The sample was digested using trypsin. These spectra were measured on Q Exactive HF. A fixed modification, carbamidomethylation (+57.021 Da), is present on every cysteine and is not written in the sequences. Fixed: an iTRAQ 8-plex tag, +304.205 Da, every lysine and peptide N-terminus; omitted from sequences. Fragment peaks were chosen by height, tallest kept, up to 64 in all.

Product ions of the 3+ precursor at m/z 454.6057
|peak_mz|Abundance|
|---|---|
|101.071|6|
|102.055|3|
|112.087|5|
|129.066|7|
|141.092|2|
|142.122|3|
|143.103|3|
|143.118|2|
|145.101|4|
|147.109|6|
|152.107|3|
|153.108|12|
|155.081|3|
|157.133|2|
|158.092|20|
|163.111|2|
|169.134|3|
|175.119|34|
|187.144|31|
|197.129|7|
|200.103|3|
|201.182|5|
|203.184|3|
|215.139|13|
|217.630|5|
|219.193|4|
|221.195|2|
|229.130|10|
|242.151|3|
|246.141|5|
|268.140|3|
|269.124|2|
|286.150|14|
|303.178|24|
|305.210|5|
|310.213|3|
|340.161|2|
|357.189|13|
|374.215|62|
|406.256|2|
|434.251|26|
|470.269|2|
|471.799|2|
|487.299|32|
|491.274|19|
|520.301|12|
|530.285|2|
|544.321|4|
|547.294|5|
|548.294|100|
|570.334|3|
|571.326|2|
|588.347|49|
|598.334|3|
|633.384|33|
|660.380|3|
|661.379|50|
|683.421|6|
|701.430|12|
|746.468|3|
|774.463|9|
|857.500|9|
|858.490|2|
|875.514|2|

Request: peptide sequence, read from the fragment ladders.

Charge 3+ and m/z 454.6057 put the neutral mass of the precursor at 1360.795 Da.

y series | from C-terminus | start H2O + H+ (19.018):
y1 175.119: +156.101 = R
y? 303.178: +128.059 = a mass that would fit Q, or A + G
y? 374.215: +71.037 = A
y? 487.299: +113.084 = L/I
y? 588.347: +101.048 = T
y? 701.430: +113.083 = L/I
Remaining mass between the last y ion and MH+: 660.37 = an open gap

Series: b; read from: N-terminus; start: a proton (1.007):
b1 434.251: +433.244 = E with the terminal +304.21
b2 491.274: +57.023 = G
b3 548.294: +57.020 = G
b4 661.379: +113.085 = L/I
b5 774.463: +113.084 = L/I
b6 875.514: +101.051 = T

Putting the steps together: EGGLLTLA<128.059>R. This is not a full sequence. L = Leu or Ile.

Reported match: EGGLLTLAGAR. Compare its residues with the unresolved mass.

128.059: GA, 128.059 by calculation
The whole peptide comes to 1360.798 Da, against 1360.795 measured.

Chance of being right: 0.99
Explained peaks: internal AG-CO = 101.071 | immonium E = 102.055 | immonium R-NH3 = 112.087 | internal AG = 129.066 | y1-NH3 = 158.092 | y1 = 175.119 | internal LT-CO = 187.144 | internal LT-H2O = 197.129 | internal AGA = 200.103 | internal LT = 215.139 | y2-NH3 = 229.130 | internal LAG = 242.151 | y3-NH3 = 286.150 | y3 = 303.178 | y4-NH3 = 357.189 | y4 = 374.215 | a1 = 406.256 | b1 = 434.251 | y5-NH3 = 470.269 | y5 = 487.299 | b2 = 491.274 | a3 = 520.301 | b3-H2O = 530.285 | b3 = 548.294 | y6-H2O = 570.334 | y6-NH3 = 571.326 | y6 = 588.347 | a4 = 633.384 | b4 = 661.379 | y7-H2O = 683.421 | y7 = 701.430 | a5 = 746.468 | b5 = 774.463 | b6-H2O = 857.500 | b6 = 875.514